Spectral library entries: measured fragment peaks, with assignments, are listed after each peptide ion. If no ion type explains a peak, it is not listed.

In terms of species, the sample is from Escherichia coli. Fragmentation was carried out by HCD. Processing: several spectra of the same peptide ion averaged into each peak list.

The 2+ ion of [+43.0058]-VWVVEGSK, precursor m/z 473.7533
72.082 61 V immonium
84.046 9 E-H2O immonium
84.082 5 K-NH3 immonium
102.056 13 E immonium
115.088 100 a1
129.103 9 y1-H2O
130.087 4 y1-NH3
143.083 34 b1
147.114 10 y1
159.093 79 W immonium
171.150 5 internal VV-CO
199.145 5 internal VV
216.136 4 y2-H2O
229.120 6 internal VE
234.146 6 y2
258.162 29 internal WV-CO
286.158 26 internal WV
291.169 29 y3
329.163 12 b2
402.200 11 y4-H2O
420.212 25 y4
519.282 46 y5
618.350 54 y6
804.431 25 y7
Reliability: confident, 99%

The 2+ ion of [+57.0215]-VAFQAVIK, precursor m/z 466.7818
72.082 12 V immonium
84.045 2 Q-NH3 immonium
84.082 16 K-NH3 immonium
86.098 22 L/I immonium
101.072 2 Q immonium
120.082 7 F immonium
129.103 100 a1
130.087 3 y1-NH3
143.119 6 internal AV-CO
147.114 8 y1
171.114 2 internal AV
200.106 1 internal QA
200.141 32 a2
228.136 10 b2
260.198 6 y2
276.136 6 internal FQ
299.172 2 internal QAV
347.173 13 internal AFQ
359.267 3 y3
418.206 6 internal AFQA
430.305 5 y4
446.243 6 internal FQAV
541.338 1 y5-NH3
558.364 3 y5
574.302 2 b5
705.433 14 y6
776.470 7 y7
Reliability: confident, 99%

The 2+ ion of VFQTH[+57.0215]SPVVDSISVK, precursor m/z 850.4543
120.081 50 F immonium
129.102 75 y1-H2O
130.086 53 y1-NH3
147.113 100 y1
219.149 37 a2
246.181 47 y2
247.144 23 b2
282.119 18 internal H[+57.0215]S
296.135 17 internal TH[+57.0215]
333.213 88 y3
375.203 19 b3
533.329 52 y5
612.833 24 y11²⁺
642.336 37 a5
648.356 21 y6
663.356 22 y12²⁺
670.331 49 b5
727.385 20 y13²⁺
729.367 20 a6
757.362 87 b6
800.920 18 y14²⁺
841.446 47 precursor-H2O²⁺
943.546 78 y9
953.483 45 b8
1030.578 64 y10
1052.551 32 b9
1167.579 41 b10
1224.658 31 y11
1236.599 23 b11-H2O
1254.611 27 b11
1325.705 20 y12
1436.720 22 b13-H2O
1454.730 20 b13
Reliability: confident, 99%

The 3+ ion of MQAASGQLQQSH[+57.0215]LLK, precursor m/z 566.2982
129.102 100 y1-H2O
130.086 23 y1-NH3
147.113 40 y1
186.087 13 internal GQ
243.080 27 b2-NH3
260.106 57 b2
260.197 20 y2
273.119 20 internal SGQ
331.143 20 b3
373.281 13 y3
604.841 18 y10²⁺
648.357 31 y11²⁺
654.394 25 y5
683.875 19 y12²⁺
719.394 36 y13²⁺
774.912 17 y14-NH3²⁺
782.452 32 y6
893.485 20 y7-NH3
910.510 37 y7
1023.594 32 y8
Reliability: confident, 99%